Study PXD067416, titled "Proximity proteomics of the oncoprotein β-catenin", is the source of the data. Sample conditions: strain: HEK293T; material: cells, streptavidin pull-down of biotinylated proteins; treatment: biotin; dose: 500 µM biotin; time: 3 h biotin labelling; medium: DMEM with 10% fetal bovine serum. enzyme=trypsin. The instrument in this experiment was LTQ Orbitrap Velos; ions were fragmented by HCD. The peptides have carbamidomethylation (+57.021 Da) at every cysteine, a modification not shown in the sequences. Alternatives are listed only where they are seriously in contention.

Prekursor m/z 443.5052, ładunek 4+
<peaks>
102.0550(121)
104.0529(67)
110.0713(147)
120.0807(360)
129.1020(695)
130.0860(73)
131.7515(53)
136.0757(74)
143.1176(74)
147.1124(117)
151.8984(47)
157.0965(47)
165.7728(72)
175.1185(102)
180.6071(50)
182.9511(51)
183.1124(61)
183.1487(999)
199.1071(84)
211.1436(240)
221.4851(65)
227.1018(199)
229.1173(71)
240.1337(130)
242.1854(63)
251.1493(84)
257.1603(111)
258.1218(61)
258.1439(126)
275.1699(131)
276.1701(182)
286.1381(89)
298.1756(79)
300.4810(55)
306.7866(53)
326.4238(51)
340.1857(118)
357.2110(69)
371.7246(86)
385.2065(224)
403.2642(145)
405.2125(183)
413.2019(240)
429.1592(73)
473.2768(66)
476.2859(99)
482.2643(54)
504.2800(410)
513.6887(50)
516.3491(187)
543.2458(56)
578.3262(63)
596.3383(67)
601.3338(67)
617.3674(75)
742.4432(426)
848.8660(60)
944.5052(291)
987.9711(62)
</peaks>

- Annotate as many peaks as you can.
  immonium E at 102.0550 | immonium F at 120.0807 | y1-H2O at 129.1020 | y1-NH3 at 130.0860 | y1 at 147.1124 | y2-H2O at 257.1603 | y2-NH3 at 258.1439 | y2 at 275.1699 | b2 at 276.1701 | int(PIS) at 298.1756 | int(PEL) at 340.1857 | int(KEV) at 357.2110 | y6++ at 371.7246 | y3 at 403.2642 | b3 at 405.2125 | int(PISD) at 413.2019 | int(SDPE) at 429.1592 | a4 at 476.2859 | b4 at 504.2800 | y4 at 516.3491 | int(PELKQ) at 596.3383 | b5 at 617.3674 | y6 at 742.4432 | y8 at 944.5052

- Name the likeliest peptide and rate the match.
  1) FKEVIPISDPELKQK: 0.99

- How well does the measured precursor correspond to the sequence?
  Theory gives m/z 443.5055; the error is then -0.6 ppm.

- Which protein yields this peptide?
  Serine/threonine-protein phosphatase 4 regulatory subunit 3A (PPP4R3A, Q6IN85), residues 246 to 260.

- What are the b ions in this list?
  b2, b3, b4 and b5.